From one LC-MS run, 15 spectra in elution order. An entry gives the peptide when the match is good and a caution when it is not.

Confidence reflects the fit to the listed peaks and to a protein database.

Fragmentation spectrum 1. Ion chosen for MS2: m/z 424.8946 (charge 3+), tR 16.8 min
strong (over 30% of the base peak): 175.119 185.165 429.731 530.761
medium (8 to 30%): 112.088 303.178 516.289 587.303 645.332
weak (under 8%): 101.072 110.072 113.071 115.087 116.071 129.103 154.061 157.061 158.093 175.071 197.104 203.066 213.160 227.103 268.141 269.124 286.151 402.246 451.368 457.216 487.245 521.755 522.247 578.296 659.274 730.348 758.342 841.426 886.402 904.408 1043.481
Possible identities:
- VISDGRENVQR - 75%
Observed mass: 1271.662 Da
Peak annotations: 101.072 (imm Q); 112.088 (imm R-NH3); 158.093 (y1-NH3+); 175.071 (internal SD-CO); 175.119 (y1+); 185.165 (a2+); 203.066 (internal SD); 213.160 (b2+); 286.151 (y2-NH3+); 303.178 (y2+); 402.246 (y3+); 429.731 (y7++); 457.216 (internal GREN); 487.245 (y8++); 516.289 (y4+); 521.755 (y9-H2O++); 522.247 (y9-NH3++); 530.761 (y9++); 578.296 (y10-H2O++); 587.303 (y10++); 645.332 (y5+); 841.426 (y7-NH3+); 1043.481 (y9-NH3+)

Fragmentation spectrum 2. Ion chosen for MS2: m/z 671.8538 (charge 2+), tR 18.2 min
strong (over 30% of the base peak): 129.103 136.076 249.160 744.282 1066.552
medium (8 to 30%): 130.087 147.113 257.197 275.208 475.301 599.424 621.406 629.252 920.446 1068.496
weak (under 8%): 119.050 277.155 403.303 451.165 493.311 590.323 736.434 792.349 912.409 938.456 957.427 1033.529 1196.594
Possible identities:
- YLGGTDDPVKKK plus a sodium ion in place of a proton (+21.982 Da), site not determined - 90%
Observed mass: 1341.693 Da
Peak annotations: 129.103 (y1-H2O+); 130.087 (y1-NH3+); 136.076 (imm Y); 147.113 (y1+); 249.160 (a2+); 257.197 (y2-H2O+); 275.208 (y2+); 277.155 (b2+); 403.303 (y3+); 590.323 (y11++); 599.424 (y5+); 736.434 (y6+); 744.282 (b7+); 1066.552 (y10+); 1068.496 (b10+); 1196.594 (b11+)

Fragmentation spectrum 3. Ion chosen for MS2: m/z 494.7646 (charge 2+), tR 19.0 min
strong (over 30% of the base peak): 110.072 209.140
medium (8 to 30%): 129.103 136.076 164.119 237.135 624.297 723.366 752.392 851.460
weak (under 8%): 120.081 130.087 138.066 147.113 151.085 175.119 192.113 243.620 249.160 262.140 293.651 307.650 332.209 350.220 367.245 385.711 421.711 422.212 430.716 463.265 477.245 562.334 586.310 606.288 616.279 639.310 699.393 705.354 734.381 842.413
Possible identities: not identified
Observed mass: 987.515 Da

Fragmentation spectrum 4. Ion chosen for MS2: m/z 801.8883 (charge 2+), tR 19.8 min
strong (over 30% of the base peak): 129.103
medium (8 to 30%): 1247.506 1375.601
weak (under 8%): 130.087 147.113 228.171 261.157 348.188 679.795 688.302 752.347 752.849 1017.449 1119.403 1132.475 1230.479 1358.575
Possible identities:
- VKKDDEEFIESNK plus a sodium ion in place of a proton (+21.982 Da), site not determined - 90%
Organism: Equus caballus
Observed mass: 1601.762 Da
Peak annotations: 129.103 (y1-H2O+); 130.087 (y1-NH3+); 147.113 (y1+); 228.171 (b2+); 261.157 (y2+); 348.188 (y3+); 679.795 (y11-NH3++); 688.302 (y11++); 752.347 (y12++); 752.849 (y12++ isotope); 1017.449 (y8+); 1132.475 (y9+); 1230.479 (y10-NH3+); 1247.506 (y10+); 1358.575 (y11-NH3+); 1375.601 (y11+)

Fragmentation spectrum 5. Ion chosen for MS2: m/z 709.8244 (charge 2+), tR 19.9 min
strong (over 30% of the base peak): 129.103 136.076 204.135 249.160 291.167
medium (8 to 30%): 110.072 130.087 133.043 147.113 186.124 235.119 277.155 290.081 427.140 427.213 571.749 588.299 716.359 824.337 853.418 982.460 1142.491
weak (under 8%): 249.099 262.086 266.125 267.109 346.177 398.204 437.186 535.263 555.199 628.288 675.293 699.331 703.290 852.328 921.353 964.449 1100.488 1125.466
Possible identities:
- YIC(cam)EHQD(-h2o)SISGK - 60%
- YIC(cam)EHQDS(-h2o)ISGK - 30%
Localization is not certain.
Organism: Equus caballus
Observed mass: 1417.634 Da
Peak annotations, taking the likeliest candidate: 110.072 (imm H); 129.103 (y1-H2O+); 130.087 (y1-NH3+); 133.043 (imm C(cam)); 136.076 (imm Y); 147.113 (y1+); 186.124 (y2-H2O+); 204.135 (y2+); 249.099 (internal EH-H2O); 249.160 (a2+); 262.086 (internal C(cam)E-CO); 266.125 (internal HQ); 267.109 (internal EH); 277.155 (b2+); 290.081 (internal C(cam)E); 291.167 (y3+); 427.140 (internal C(cam)EH); 427.213 (y8++); 437.186 (b3+); 555.199 (internal C(cam)EHQ); 571.749 (y10++); 588.299 (y6+); 628.288 (y11++); 675.293 (a5+); 699.331 (y7-NH3+); 703.290 (b5+); 716.359 (y7+); 853.418 (y8+); 964.449 (y9-H2O+); 982.460 (y9+); 1125.466 (y10-NH3+); 1142.491 (y10+)

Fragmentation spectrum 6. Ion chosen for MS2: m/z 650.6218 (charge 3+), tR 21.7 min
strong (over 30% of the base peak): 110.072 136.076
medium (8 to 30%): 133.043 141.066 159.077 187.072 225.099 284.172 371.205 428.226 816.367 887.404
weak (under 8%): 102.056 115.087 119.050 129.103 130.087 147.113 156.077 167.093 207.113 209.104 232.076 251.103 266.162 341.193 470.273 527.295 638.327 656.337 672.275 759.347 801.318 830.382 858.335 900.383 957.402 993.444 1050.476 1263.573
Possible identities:
- ADYEAHNVYAC(cam)E(cam)VSHK - 40%
- ADYEAHNVYAC(cam)EVSH(cam)K - 30%
Localization is not certain.
Observed mass: 1948.844 Da
Peak annotations, taking the likeliest candidate: 102.056 (imm E); 110.072 (imm H); 129.103 (y1-H2O+); 130.087 (y1-NH3+); 133.043 (imm C(cam)); 136.076 (imm Y); 147.113 (y1+); 159.077 (a2+); 187.072 (b2+); 209.104 (internal AH); 225.099 (internal SH); 232.076 (internal AC(cam)); 266.162 (y2-H2O+); 284.172 (y2+); 371.205 (y3+); 470.273 (y4+); 638.327 (y5-H2O+); 656.337 (y5+); 801.318 (b7+); 816.367 (y6+); 887.404 (y7+); 900.383 (b8+); 1050.476 (y8+); 1263.573 (y10+)

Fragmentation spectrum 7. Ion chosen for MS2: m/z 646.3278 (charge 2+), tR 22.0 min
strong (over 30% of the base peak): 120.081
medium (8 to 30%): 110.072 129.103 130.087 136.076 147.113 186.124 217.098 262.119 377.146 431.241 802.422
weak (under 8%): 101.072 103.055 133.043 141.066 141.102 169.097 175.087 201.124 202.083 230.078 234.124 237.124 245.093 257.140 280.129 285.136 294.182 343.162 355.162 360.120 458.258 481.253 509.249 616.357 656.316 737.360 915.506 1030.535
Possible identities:
- FNDLGEK(cam)HFK - 70%
Observed mass: 1290.641 Da
Peak annotations: 110.072 (imm H); 120.081 (imm F); 129.103 (y1-H2O+); 130.087 (y1-NH3+); 147.113 (y1+); 202.083 (internal ND-CO); 230.078 (internal ND); 234.124 (a2+); 245.093 (b2-NH3+); 257.140 (internal HF-CO); 262.119 (b2+); 285.136 (internal HF); 294.182 (y2+); 343.162 (internal NDL); 360.120 (b3-NH3+); 377.146 (b3+); 431.241 (y3+); 458.258 (y7++); 509.249 (internal GEK(cam)H); 616.357 (y4+); 802.422 (y6+); 915.506 (y7+); 1030.535 (y8+)

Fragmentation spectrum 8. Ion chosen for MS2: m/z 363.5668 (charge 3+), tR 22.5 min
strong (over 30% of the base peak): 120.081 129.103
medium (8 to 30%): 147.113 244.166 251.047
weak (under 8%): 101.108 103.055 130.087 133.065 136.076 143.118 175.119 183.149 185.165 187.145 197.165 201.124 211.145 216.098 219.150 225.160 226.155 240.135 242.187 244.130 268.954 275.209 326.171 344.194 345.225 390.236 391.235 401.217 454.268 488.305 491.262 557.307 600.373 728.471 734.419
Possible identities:
- KLILLGFER - 30%
- FVIKPIDKK with an M+1 precursor - 15%
The fragments do not clearly separate these candidates.
Observed mass: 1087.679 Da
Peak annotations, taking the likeliest candidate: 101.108 (a1+); 120.081 (imm F); 175.119 (y1+); 225.160 (b2-NH3+); 242.187 (b2+); 734.419 (y6+)

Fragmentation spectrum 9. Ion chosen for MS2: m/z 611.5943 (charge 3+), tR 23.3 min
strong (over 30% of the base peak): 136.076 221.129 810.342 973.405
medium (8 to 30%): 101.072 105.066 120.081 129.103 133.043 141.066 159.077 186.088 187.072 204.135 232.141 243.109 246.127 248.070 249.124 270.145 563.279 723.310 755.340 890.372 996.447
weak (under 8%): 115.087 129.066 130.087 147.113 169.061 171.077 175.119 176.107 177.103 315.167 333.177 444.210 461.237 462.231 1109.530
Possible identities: unassigned
Observed mass: 1831.761 Da

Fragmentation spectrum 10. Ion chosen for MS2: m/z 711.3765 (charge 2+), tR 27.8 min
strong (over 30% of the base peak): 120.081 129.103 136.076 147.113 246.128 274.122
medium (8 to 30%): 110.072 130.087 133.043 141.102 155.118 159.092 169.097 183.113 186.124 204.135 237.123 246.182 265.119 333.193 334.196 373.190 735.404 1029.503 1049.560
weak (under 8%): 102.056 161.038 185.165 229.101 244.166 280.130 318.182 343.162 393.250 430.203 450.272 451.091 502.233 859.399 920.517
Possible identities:
- C(cam)LVEK(cam)GDVAFVK - 65%
- C(cam)LVEKGD(cam)VAFVK - 10%
Localization is not certain.
Observed mass: 1420.738 Da
Peak annotations, taking the likeliest candidate: 102.056 (imm E); 120.081 (imm F); 129.103 (y1-H2O+); 130.087 (y1-NH3+); 133.043 (a1+); 147.113 (y1+); 246.128 (a2+); 246.182 (y2+); 274.122 (b2+); 318.182 (internal VAF); 343.162 (internal GDVA); 373.190 (b3+); 393.250 (y3+); 430.203 (b7++); 502.233 (b4+); 735.404 (y7+); 859.399 (b7+); 920.517 (y8+); 1029.503 (b9+); 1049.560 (y9+)

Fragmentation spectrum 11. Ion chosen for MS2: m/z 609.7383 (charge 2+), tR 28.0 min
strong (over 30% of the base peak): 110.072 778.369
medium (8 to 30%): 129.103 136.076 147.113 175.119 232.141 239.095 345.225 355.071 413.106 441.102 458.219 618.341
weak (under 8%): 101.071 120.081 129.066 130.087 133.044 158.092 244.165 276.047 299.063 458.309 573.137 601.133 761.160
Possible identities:
- C(pyrocam)C(cam)HC(cam)C(cam)LLGR - 90%
Organism: Equus caballus
Observed mass: 1217.462 Da
Peak annotations: 110.072 (imm H); 133.044 (imm C(cam)); 158.092 (y1-NH3+); 175.119 (y1+); 232.141 (y2+); 276.047 (a2+); 345.225 (y3+); 413.106 (a3+); 441.102 (b3+); 458.219 (y7++); 458.309 (y4+); 573.137 (a4+); 601.133 (b4+); 618.341 (y5+); 761.160 (b5+); 778.369 (y6+)

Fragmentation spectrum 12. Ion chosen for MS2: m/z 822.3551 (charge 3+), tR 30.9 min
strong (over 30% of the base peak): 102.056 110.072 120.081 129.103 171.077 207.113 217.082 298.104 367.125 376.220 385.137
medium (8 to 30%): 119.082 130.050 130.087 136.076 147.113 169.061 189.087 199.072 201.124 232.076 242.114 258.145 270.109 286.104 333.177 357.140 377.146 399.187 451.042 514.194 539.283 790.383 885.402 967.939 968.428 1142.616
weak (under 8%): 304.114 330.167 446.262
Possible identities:
- Q(-nh3)GESFTC(cam)AVM(ox)HEAVENHYTQK - 35%
Observed mass: 2464.043 Da
Peak annotations: 102.056 (imm E); 110.072 (imm H); 120.081 (imm F); 129.103 (y1-H2O+); 130.087 (y1-NH3+); 136.076 (imm Y); 147.113 (y1+); 169.061 (b2+); 189.087 (internal ES-CO); 199.072 (internal ES-H2O); 217.082 (internal ES); 232.076 (internal C(cam)A); 258.145 (y2-NH3+); 270.109 (a3+); 298.104 (b3+); 357.140 (a4+); 367.125 (b4-H2O+); 376.220 (y3+); 385.137 (b4+); 514.194 (b5-H2O+); 539.283 (y4+); 790.383 (y6+)

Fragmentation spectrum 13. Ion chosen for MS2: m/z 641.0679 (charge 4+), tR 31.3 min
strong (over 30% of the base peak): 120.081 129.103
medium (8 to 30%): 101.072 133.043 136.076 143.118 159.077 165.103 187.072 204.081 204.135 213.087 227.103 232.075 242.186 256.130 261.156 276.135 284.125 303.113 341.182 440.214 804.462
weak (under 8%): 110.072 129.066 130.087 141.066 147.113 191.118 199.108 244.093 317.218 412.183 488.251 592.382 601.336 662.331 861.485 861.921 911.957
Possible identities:
- LKPE(cam)PDAQC(cam)AAFQEDPDKFLGK - 15%
- (cam)-LKPEPDAQC(cam)AAFQEDPDKFLGK - 10%
- LKPEPD(cam)AQC(cam)AAFQEDPDKFLGK - 10%
Localization is not certain.
Observed mass: 2560.242 Da
Peak annotations, taking the likeliest candidate: 101.072 (imm Q); 120.081 (imm F); 129.103 (y1-H2O+); 130.087 (y1-NH3+); 133.043 (imm C(cam)); 147.113 (y1+); 204.135 (y2+); 242.186 (b2+); 284.125 (internal PDA); 303.113 (internal C(cam)AA); 317.218 (y3+); 341.182 (internal PDK); 412.183 (internal PDAQ); 488.251 (internal PDKF); 592.382 (y5+); 601.336 (internal PDKFL); 662.331 (y11++); 804.462 (y7+)

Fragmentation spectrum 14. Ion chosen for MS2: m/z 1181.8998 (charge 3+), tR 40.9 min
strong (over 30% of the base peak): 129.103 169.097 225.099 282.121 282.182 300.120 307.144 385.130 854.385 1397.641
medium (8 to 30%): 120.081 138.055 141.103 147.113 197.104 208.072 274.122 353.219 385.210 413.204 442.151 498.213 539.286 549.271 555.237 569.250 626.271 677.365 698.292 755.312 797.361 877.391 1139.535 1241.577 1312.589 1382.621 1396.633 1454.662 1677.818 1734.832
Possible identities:
- SHC(cam)IAEVK(cam)EDDLPSDLPALAADFAEDKEIC(cam)K - 10%
- SHC(cam)IAEVKE(cam)DDLPSDLPALAADFAEDKEIC(cam)K - 10%
- SHC(cam)IAEVKEDD(cam)LPSDLPALAADFAEDKEIC(cam)K - 5%
- SHC(cam)IAEVKED(cam)DLPSDLPALAADFAEDKEIC(cam)K - 5%
Localization is not certain.
Observed mass: 3542.678 Da
Peak annotations, taking the likeliest candidate: 120.081 (imm F); 129.103 (y1-H2O+); 141.103 (internal PA-CO); 147.113 (y1+); 169.097 (internal PA); 197.104 (a2+); 225.099 (b2+); 274.122 (internal C(cam)I); 282.182 (internal LPA); 300.120 (internal PSD); 307.144 (y2+); 353.219 (internal PALA); 385.130 (b3+); 413.204 (internal DLPS); 498.213 (b4+); 539.286 (internal PALAAD); 549.271 (y4+); 569.250 (b5+); 677.365 (y5+); 698.292 (b6+); 797.361 (b7+); 877.391 (b15++); 1139.535 (y9+); 1396.633 (y12+); 1454.662 (b12+); 1677.818 (y15+)

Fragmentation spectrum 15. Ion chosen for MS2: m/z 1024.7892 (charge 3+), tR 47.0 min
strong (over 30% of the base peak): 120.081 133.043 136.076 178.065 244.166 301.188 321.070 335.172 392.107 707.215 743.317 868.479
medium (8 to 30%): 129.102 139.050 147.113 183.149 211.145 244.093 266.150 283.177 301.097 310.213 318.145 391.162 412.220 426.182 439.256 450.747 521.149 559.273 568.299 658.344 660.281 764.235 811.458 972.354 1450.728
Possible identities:
- C(cam)C(cam)AEADPPAC(cam)YATVFDQFTPLVEE(cam)PK - 30%
Observed mass: 3071.346 Da
Peak annotations: 120.081 (imm F); 129.102 (y1-H2O+); 133.043 (a1+); 136.076 (imm Y); 147.113 (y1+); 183.149 (internal PL-CO); 211.145 (internal PL); 244.093 (internal DQ); 244.166 (y2+); 266.150 (internal PPA); 310.213 (internal PLV); 321.070 (b2+); 391.162 (internal FDQ); 392.107 (b3+); 412.220 (y3-H2O+); 426.182 (internal PPAC(cam)); 439.256 (internal PLVE); 521.149 (b4+); 559.273 (y4+); 658.344 (y5+); 660.281 (internal PPAC(cam)YA); 707.215 (b6+); 868.479 (y7+); 972.354 (b9+)

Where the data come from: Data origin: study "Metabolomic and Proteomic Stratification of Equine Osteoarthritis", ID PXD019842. The biological material was derived from Equus caballus. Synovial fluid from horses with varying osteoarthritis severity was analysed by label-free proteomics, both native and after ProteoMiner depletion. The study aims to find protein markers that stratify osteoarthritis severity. Experimental condition: material: synovial fluid; extract: native (no depletion). The proteins had been digested by trypsin. MS instrument: Q Exactive.